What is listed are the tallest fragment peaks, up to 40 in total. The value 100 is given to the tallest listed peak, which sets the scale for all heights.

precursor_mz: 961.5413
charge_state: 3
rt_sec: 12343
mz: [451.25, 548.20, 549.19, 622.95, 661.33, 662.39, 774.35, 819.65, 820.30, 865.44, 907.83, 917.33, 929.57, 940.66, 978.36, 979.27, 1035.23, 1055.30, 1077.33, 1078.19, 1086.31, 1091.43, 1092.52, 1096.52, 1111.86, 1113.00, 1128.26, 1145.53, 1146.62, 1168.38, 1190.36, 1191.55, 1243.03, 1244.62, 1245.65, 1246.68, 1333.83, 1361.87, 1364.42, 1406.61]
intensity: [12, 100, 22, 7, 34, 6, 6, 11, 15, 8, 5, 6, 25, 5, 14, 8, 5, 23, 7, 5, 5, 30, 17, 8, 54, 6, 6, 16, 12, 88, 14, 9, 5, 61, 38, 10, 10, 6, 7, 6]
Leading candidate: (+304.21)-ALVDILSEVPESM(+15.99)FQEILPK(+304.21)
Posterior probability: 90%
Theoretical neutral mass: 2881.6008 Da
Precursor mass error: +0.4 ppm
Share of listed intensity explained: 70%
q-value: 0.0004
Protein: Myb-binding protein 1A (Mybbp1a, Q7TPV4)
Protein positions: 178-197
Taxon: Mus musculus
Neutral mass: 2881.602 Da
Residues the ladder does not order: A1-L6, S7-E8, P10-E16
Assigned peaks: 451.25 y1; 548.20 y2; 549.19 y2 M+1; 661.33 y3; 774.35 y4; 820.30 y11(2+); 917.33 b14-H2O(2+); 929.57 b6; 1055.30 b16(2+); 1111.86 b17(2+); 1145.53 b8; 1146.62 b8 M+1; 1168.38 b18(2+); 1244.62 b9; 1245.65 b9 M+1

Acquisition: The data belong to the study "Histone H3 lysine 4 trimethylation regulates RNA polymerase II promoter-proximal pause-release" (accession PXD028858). Sample origin: Mus musculus. The study asks how acute loss of H3K4me3, induced by auxin-triggered degradation of the SET1/COMPASS subunit DPY30 in mouse embryonic stem cells, affects RNA polymerase II transcription. In this dataset the RNA polymerase II interactome is compared between DMSO-treated (0 h) and auxin-treated (8 h) DPY30-mAID cells, using RNA polymerase II and IgG immunoprecipitations quantified together by TMTpro multiplexing. Sample details: strain: E14 embryonic stem cells, DPY30-mAID; material: cells; extract: immunoprecipitate; mixed conditions: vehicle (DMSO) 0 h and auxin 8 h; anti-RNA polymerase II and IgG control pull-downs. Enzyme: trypsin. Spectra were recorded on Orbitrap Fusion Lumos using CID fragmentation. Fragment m/z values are accurate only to about 0.5.